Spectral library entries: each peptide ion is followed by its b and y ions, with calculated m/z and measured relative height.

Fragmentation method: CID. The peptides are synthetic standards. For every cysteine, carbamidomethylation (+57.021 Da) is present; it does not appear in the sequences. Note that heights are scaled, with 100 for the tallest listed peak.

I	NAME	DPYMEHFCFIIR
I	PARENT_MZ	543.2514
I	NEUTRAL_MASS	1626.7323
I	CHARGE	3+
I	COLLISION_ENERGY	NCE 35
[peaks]
[175.12, 3%] (y1)
[213.09, 3%] (b2)
[288.20, 4%] (y2)
[354.70, 1%] (y5^2)
[376.15, 8%] (b3)
[387.15, 3%] (b6^2)
[401.29, 11%] (y3)
[428.23, 4%] (y6^2)
[460.68, 4%] (b7^2)
[496.76, 8%] (y7^2)
[507.19, 9%] (b4)
[548.36, 10%] (y4)
[561.28, 19%] (y8^2)
[614.23, 10%] (b9^2)
[626.80, 49%] (y9^2)
[636.23, 3%] (b5)
[670.78, 3%] (b10^2)
[708.39, 100%] (y5)
[756.86, 2%] (y11^2)
[773.29, 3%] (b6)
[855.45, 3%] (y6)
[920.36, 1%] (b7)

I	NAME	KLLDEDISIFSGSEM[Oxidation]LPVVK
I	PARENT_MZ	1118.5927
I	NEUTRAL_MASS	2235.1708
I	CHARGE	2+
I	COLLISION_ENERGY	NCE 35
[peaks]
[355.27, 3%] (b3)
[442.30, 33%] (y4)
[470.30, 15%] (b4)
[555.39, 8%] (y5)
[599.34, 8%] (b5)
[702.42, 8%] (y6)
[714.37, 33%] (b6)
[767.89, 8%] (b14^2)
[827.45, 44%] (b7)
[831.46, 8%] (y7)
[897.95, 3%] (b16^2)
[914.48, 21%] (b8)
[918.50, 10%] (y8)
[946.47, 3%] (b17^2)
[975.52, 31%] (y9)
[996.01, 5%] (b18^2)
[1027.57, 64%] (b9)
[1045.54, 10%] (b19^2)
[1054.55, 10%] (y19^2)
[1062.55, 56%] (y10)
[1174.64, 33%] (b10)
[1209.62, 100%] (y11)
[1261.67, 23%] (b11)
[1318.69, 8%] (b12)
[1322.70, 31%] (y12)
[1405.72, 8%] (b13)
[1409.73, 77%] (y13)
[1522.82, 33%] (y14)
[1534.76, 8%] (b14)
[1637.85, 13%] (y15)
[1681.80, 5%] (b15)
[1766.89, 23%] (y16)
[1794.88, 28%] (b16)
[1881.92, 8%] (y17)
[1991.00, 5%] (b18)

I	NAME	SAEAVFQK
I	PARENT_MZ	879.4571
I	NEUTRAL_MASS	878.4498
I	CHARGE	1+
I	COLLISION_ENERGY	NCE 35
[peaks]
[275.17, 8%] (y2)
[288.12, 4%] (b3)
[359.16, 23%] (b4)
[422.24, 100%] (y3)
[458.22, 39%] (b5)
[521.31, 28%] (y4)
[592.35, 73%] (y5)
[605.29, 39%] (b6)
[721.39, 28%] (y6)
[733.35, 30%] (b7)
[792.43, 2%] (y7)

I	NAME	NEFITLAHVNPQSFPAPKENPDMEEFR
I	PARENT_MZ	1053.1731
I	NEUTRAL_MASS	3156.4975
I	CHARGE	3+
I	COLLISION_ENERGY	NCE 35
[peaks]
[322.19, 6%] (y2)
[356.16, 2%] (y5^2)
[391.16, 17%] (b3)
[451.23, 3%] (y3)
[504.25, 4%] (b4)
[570.30, 4%] (b10^2)
[605.29, 3%] (b5)
[682.85, 2%] (b12^2)
[696.32, 28%] (y11^2)
[711.31, 28%] (y5)
[718.38, 4%] (b6)
[726.37, 3%] (b13^2)
[731.84, 2%] (y12^2)
[780.36, 29%] (y13^2)
[789.41, 5%] (b7)
[826.34, 2%] (y6)
[848.43, 2%] (b15^2)
[853.90, 11%] (y14^2)
[883.95, 1%] (b16^2)
[897.41, 6%] (y15^2)
[923.39, 29%] (y7)
[926.47, 15%] (b8)
[932.47, 2%] (b17^2)
[961.44, 3%] (y16^2)
[996.52, 2%] (b18^2)
[1009.97, 37%] (y17^2)
[1025.54, 24%] (b9)
[1037.44, 11%] (y8)
[1061.04, 1%] (b19^2)
[1066.99, 25%] (y18^2)
[1116.52, 47%] (y19^2)
[1118.06, 22%] (b20^2)
[1139.58, 19%] (b10)
[1166.48, 12%] (y9)
[1185.05, 100%] (y20^2)
[1220.57, 93%] (y21^2)
[1224.10, 20%] (b22^2)
[1236.64, 1%] (b11)
[1277.11, 29%] (y22^2)
[1289.62, 1%] (b23^2)
[1294.57, 4%] (y10)
[1327.64, 68%] (y23^2)
[1354.14, 2%] (b24^2)
[1364.70, 3%] (b12)
[1384.18, 24%] (y24^2)
[1391.63, 21%] (y11)
[1418.67, 9%] (b25^2)
[1451.73, 3%] (b13)
[1457.71, 7%] (y25^2)
[1462.66, 4%] (y12)
[1492.20, 4%] (b26^2)
[1559.72, 27%] (y13)
[1598.80, 9%] (b14)
[1706.78, 3%] (y14)
[1766.89, 6%] (b16)
[1793.82, 3%] (y15)

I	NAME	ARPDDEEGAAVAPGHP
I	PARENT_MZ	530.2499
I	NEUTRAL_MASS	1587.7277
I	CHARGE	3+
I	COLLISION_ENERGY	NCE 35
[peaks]
[289.16, 4%] (y6^2)
[325.20, 6%] (b3)
[360.20, 1%] (y8^2)
[388.71, 2%] (y9^2)
[407.20, 81%] (y4)
[435.68, 3%] (b8^2)
[471.20, 31%] (b9^2)
[478.24, 81%] (y5)
[506.72, 83%] (b10^2)
[556.25, 96%] (b11^2)
[577.31, 44%] (y6)
[591.77, 100%] (b12^2)
[640.30, 2%] (b13^2)
[648.35, 15%] (y7)
[681.30, 1%] (y14^2)
[737.34, 5%] (b15^2)
[813.34, 3%] (b7)
[870.36, 2%] (b8)
[941.40, 6%] (b9)
[1012.43, 9%] (b10)

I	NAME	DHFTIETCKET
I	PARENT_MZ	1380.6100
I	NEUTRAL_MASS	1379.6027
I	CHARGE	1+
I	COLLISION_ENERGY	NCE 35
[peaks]
[400.16, 14%] (b3)
[501.21, 30%] (b4)
[537.23, 6%] (y4)
[614.29, 32%] (b5)
[638.28, 17%] (y5)
[743.34, 100%] (b6)
[767.32, 38%] (y6)
[844.38, 66%] (b7)
[880.41, 24%] (y7)
[981.46, 32%] (y8)
[1004.41, 46%] (b8)
[1128.52, 40%] (y9)
[1132.51, 48%] (b9)
[1261.55, 23%] (b10)
[1265.58, 40%] (y10)